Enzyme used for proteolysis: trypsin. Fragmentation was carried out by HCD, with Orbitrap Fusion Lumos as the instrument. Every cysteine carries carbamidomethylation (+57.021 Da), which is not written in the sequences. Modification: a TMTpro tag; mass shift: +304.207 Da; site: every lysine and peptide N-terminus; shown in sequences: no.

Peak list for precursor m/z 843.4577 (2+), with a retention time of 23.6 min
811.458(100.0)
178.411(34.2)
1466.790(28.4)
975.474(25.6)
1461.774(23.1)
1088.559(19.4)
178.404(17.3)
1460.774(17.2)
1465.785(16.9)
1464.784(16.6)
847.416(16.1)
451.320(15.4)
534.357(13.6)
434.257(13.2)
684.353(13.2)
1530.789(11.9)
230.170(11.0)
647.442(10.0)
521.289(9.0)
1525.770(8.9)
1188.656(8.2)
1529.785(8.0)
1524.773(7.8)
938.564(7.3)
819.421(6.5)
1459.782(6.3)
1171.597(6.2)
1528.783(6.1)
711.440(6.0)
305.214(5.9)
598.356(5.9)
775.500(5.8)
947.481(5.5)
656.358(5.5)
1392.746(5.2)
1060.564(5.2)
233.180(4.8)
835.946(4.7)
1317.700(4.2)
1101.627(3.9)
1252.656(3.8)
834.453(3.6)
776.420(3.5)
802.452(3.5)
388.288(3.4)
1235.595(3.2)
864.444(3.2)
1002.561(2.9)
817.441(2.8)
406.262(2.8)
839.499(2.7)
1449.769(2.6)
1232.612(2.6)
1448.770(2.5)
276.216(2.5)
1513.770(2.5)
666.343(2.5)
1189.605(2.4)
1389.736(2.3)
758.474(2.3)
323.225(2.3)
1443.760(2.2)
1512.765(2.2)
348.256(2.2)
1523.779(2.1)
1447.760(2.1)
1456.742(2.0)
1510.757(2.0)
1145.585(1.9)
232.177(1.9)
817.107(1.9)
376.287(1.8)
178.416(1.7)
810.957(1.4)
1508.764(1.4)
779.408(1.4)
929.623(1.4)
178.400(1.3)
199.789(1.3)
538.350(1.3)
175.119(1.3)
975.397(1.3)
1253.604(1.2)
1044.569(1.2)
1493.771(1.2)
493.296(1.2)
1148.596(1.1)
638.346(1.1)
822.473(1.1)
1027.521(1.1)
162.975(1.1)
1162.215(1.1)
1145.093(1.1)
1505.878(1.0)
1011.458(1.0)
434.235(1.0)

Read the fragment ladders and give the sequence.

Precursor at m/z 843.4577 and 2+, hence neutral mass 1684.901 Da.

y ions, from the C-terminus, starting at water plus a proton (19.018):
y1 451.320: +432.302 = K(+304.21)
y2 598.356: +147.036 = M(+15.99)
y3 711.440: +113.084 = L/I
y4 839.499: +128.059 = Q
y5 1002.561: +163.062 = Y
y7 1252.656: +250.095 = possibly S + Y
Spacing between the final y ion and MH+: 433.25 = E with the terminal +304.21

We read the b series from the N-terminus, starting from a proton (1.007):
b1 434.257: +433.250 = E with the terminal +304.21
b2 521.289: +87.032 = S
b3 684.353: +163.064 = Y
b4 847.416: +163.063 = Y
b5 975.474: +128.058 = Q
b6 1088.559: +113.085 = L/I
b7 1235.595: +147.036 = M(+15.99)
Interval from the last b ion to the full peptide (MH+ less H2O): 432.30 = K(+304.21)

Matched peptide: ESYYQLM(ox)K. Calculated mass: 1684.899 Da. Telling L from I takes more than these masses.

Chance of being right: 0.99
Explained peaks: {"811.46": "p-CH4SO²⁺", "975.47": "b5", "1088.56": "b6", "847.42": "b4", "451.32": "y1", "534.36": "y2-CH4SO", "434.26": "b1", "684.35": "b3", "647.44": "y3-CH4SO", "521.29": "b2", "1188.66": "y7-CH4SO", "938.56": "y5-CH4SO", "819.42": "a4", "1171.60": "b7-CH4SO", "711.44": "y3", "305.21": "whole tag", "598.36": "y2", "775.50": "y4-CH4SO", "947.48": "a5", "656.36": "a3", "1060.56": "a6", "1101.63": "y6-CH4SO", "1252.66": "y7", "834.45": "p-H2O²⁺", "1235.60": "b7", "1002.56": "y5", "406.26": "a1", "839.50": "y4", "666.34": "b3-H2O", "493.30": "a2", "1148.60": "y6-NH3", "822.47": "y4-NH3"}